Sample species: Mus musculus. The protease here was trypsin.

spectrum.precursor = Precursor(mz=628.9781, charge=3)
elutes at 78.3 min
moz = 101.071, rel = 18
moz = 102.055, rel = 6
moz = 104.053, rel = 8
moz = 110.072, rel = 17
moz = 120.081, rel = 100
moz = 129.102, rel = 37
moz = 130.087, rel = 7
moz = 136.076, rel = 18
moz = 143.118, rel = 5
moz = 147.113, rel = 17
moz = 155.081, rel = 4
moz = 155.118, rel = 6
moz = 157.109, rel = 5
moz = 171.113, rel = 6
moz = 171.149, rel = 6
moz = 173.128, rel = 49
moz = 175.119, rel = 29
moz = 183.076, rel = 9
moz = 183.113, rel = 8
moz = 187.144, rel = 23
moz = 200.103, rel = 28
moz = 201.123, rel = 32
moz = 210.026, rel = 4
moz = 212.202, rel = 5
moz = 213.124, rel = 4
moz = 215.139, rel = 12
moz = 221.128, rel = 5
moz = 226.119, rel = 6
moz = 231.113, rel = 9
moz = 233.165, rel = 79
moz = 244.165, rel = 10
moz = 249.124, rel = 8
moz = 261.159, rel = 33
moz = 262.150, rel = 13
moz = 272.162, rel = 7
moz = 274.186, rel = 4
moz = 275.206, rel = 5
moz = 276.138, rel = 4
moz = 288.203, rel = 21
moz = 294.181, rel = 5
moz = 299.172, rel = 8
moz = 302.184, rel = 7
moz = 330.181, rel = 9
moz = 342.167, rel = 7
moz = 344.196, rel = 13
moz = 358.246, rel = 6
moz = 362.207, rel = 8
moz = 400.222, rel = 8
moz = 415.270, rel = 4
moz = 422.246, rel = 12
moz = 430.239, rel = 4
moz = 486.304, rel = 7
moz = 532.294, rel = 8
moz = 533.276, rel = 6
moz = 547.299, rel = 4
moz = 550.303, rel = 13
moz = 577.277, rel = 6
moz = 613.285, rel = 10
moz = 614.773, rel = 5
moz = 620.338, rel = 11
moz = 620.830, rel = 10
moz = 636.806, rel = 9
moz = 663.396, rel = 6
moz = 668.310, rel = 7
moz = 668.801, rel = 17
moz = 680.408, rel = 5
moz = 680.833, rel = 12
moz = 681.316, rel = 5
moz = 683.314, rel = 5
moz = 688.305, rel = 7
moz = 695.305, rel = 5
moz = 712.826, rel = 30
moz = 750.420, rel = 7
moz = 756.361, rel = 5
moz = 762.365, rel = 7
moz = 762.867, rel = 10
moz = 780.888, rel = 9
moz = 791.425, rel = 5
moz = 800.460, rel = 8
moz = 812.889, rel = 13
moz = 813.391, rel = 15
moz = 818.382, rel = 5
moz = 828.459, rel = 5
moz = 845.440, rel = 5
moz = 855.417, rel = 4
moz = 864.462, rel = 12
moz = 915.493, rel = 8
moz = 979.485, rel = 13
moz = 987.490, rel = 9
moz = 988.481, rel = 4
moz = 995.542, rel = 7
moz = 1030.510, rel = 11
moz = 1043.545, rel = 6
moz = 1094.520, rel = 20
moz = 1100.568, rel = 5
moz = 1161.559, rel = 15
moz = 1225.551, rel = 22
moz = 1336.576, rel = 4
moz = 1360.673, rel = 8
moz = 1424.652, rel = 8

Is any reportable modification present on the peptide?
Yes. To report: oxidation on M14.

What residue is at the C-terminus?
K, lysine.

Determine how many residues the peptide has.
Number of residues: 16.

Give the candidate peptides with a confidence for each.
1) IFTVAQMDDNSIQM[Oxidation]KK: confident

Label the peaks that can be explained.
| m/z | ion |
|---|---|
| 147.113 | y1 |
| 275.206 | y2 |
| 422.246 | y3 |
| 550.303 | y4 |
| 663.396 | y5 |
| 750.420 | y6 |
| 864.462 | y7 |
| 979.485 | y8 |
| 1094.520 | y9 |
| 1225.551 | y10 |
| 613.285 | y10^2 |
| 1424.652 | y12 |
| 712.826 | y12^2 |
| 762.365 | y13^2 |
| 812.889 | y14^2 |
| 261.159 | b2 |
| 362.207 | b3 |
| 791.425 | b7 |
| 129.102 | y1-H2O |
| 130.087 | y1-NH3 |
| 358.246 | y3-CH4SO |
| 486.304 | y4-CH4SO |
| 532.294 | y4-H2O |
| 533.276 | y4-NH3 |
| 800.460 | y7-CH4SO |
| 915.493 | y8-CH4SO |
| 1161.559 | y10-CH4SO |
| 1336.576 | y11-NH3 |
| 668.310 | y11-H2O^2 |
| 668.801 | y11-NH3^2 |
| 680.833 | y12-CH4SO^2 |
| 780.888 | y14-CH4SO^2 |
| 344.196 | b3-H2O |
| 233.165 | a2 |
| 143.118 | internal VA-CO |
| 171.113 | internal VA |
| 173.128 | internal TV-CO |
| 183.113 | internal TV-H2O |
| 200.103 | internal AQ |
| 201.123 | internal TV |
| 221.128 | internal FT-CO |
| 231.113 | internal FT-H2O |
| 249.124 | internal FT |
| 272.162 | internal TVA |
| 276.138 | internal M[Oxidation]K |
| 299.172 | internal VAQ |
| 400.222 | internal TVAQ |
| 101.071 | immonium Q |
| 104.053 | immonium M |
| 120.081 | immonium F |
| 762.867 | y13^2 13C |
| 813.391 | y14^2 13C |

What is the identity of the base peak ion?
The peak at m/z 120.081 is assigned to immonium F, which represents the immonium ion of phenylalanine.